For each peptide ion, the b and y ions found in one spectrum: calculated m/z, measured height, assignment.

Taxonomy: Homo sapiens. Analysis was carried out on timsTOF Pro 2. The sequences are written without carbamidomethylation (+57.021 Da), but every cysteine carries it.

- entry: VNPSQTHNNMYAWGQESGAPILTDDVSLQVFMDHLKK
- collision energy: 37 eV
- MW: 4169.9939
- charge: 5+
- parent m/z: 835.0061
Product m/z	I(rel)	assignment
214.119	31	b2
275.208	22	y2
459.747	56	y7++
496.731	36	b9++
509.281	40	y8++
525.351	97	y4
562.251	81	b10++
627.310	21	b6
640.378	21	y5
643.783	19	b11++
673.368	9	y11++
679.301	65	b12++
771.418	25	y6
772.341	39	b13++
780.416	40	y13++
800.852	100	b14++
837.930	42	y14++
864.881	49	b15++
888.453	38	y15++
918.487	9	y7
929.402	68	b16++
944.995	21	y16++
1017.555	60	y8
1050.064	54	y18++
1114.093	41	y20++
1123.495	41	b10
1145.614	46	y9
1157.609	36	y21++
1222.130	10	y22++
1258.698	13	y10
1286.160	33	y23++
1286.558	9	b11
1314.671	44	y24++
1345.730	37	y11
1357.595	21	b12
1444.798	9	y12
1674.852	12	y14

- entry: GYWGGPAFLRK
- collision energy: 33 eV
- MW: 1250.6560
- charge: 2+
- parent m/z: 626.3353
Product m/z	I(rel)	assignment
407.171	9	b3
416.298	80	y3
464.193	29	b4
521.214	9	b5
563.366	46	y4
634.404	41	y5
731.456	50	y6
788.478	31	y7
845.499	100	y8
1031.578	34	y9
1105.558	33	b10

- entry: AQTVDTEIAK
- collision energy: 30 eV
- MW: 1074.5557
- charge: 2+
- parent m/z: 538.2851
Product m/z	I(rel)	assignment
331.234	24	y3
460.277	57	y4
561.324	60	y5
616.294	53	b6
676.351	14	y6
775.420	34	y7
876.467	100	y8

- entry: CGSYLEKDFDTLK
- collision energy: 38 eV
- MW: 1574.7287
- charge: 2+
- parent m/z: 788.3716
Product m/z	I(rel)	assignment
260.197	100	y2
305.091	50	b3
361.245	59	y3
468.155	22	b4
476.271	57	y4
581.239	45	b5
623.340	27	y5
710.281	80	b6
738.367	46	y6
866.462	90	y7
953.403	24	b8
995.504	89	y8
1100.472	10	b9
1108.589	42	y9
1215.499	26	b10
1271.652	11	y10
1316.546	11	b11

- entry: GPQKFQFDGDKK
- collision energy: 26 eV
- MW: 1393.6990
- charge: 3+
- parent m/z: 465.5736
Product m/z	I(rel)	assignment
275.208	42	y2
283.140	23	b3
411.235	13	b4
447.256	34	y4
474.732	16	b8++
556.790	28	y9++
558.303	34	b5
560.757	20	b10++
562.283	100	y5
669.346	14	y11++
686.362	32	b6
709.352	67	y6
837.410	6	y7
984.479	14	y8

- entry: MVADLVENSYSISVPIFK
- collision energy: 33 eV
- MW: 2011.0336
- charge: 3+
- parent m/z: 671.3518
Product m/z	I(rel)	assignment
294.181	61	y2
417.180	74	b4
504.318	63	y4
530.264	47	b5
603.386	25	y5
629.333	10	b6
690.419	29	y6
758.375	10	b7
890.535	100	y8
959.450	34	b9
1053.598	50	y9
1140.630	11	y10

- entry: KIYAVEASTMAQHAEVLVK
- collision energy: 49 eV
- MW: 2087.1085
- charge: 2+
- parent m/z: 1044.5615
Product m/z	I(rel)	assignment
359.265	40	y3
405.250	100	b3
458.334	37	y4
575.355	45	b5
587.376	13	y5
658.413	11	y6
704.398	43	b6
775.435	32	b7
795.472	32	y7
862.467	11	b8
923.531	11	y8
963.515	26	b9
1094.555	14	b10
1125.609	80	y10
1165.592	11	b11
1226.656	14	y11
1384.725	22	y13
1513.768	26	y14
1612.836	11	y15

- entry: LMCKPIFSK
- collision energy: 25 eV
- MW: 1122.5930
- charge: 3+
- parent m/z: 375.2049
Product m/z	I(rel)	assignment
234.145	39	y2
381.213	11	y3
494.297	62	y4
591.350	100	y5
879.476	59	y7